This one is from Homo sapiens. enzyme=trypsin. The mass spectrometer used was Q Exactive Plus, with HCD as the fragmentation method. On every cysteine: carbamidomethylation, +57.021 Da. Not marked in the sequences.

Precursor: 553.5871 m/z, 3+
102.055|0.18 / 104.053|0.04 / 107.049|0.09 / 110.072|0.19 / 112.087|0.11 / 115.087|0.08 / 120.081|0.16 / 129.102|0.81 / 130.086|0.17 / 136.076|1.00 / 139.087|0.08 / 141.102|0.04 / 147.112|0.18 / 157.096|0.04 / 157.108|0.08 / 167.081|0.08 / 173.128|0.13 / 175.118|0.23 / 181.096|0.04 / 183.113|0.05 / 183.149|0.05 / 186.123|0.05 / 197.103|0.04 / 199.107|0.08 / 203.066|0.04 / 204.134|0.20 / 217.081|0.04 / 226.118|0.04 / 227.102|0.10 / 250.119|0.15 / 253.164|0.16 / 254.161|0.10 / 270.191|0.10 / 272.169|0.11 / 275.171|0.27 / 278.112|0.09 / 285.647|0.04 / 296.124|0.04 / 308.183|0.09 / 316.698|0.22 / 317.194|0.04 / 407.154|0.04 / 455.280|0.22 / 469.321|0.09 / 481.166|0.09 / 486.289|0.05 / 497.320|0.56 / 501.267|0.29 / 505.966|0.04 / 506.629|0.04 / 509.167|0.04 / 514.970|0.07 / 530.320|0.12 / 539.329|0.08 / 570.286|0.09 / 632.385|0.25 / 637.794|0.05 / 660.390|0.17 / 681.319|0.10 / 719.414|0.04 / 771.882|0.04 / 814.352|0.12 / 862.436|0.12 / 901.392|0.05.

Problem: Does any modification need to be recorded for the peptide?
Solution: Yep: phosphorylation on S9.

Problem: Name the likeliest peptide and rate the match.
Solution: IRLNYSDES(ph)PEAGK (0.99)

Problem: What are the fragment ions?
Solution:
ion	m/z
immonium E	102.055
immonium R-NH3	112.087
y1-H2O	129.102
y1-NH3	130.086
immonium Y	136.076
y1	147.112
y2-H2O	186.123
int(PE-CO)	199.107
int(SD)	203.066
y2	204.134
int(PE)	227.102
int(NY-CO)	250.119
b2-NH3	253.164
b2	270.191
y3	275.171
int(NY)	278.112
y6-H3PO4++	285.647
a4	469.321
b4	497.320
y5	501.267
y6-H3PO4	570.286
a5	632.385
b5	660.390
y8-H3PO4	814.352
b7	862.436
y9-H3PO4	901.392

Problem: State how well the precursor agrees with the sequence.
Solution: The calculated m/z equals 553.5856; accordingly, the error equals +2.8 ppm.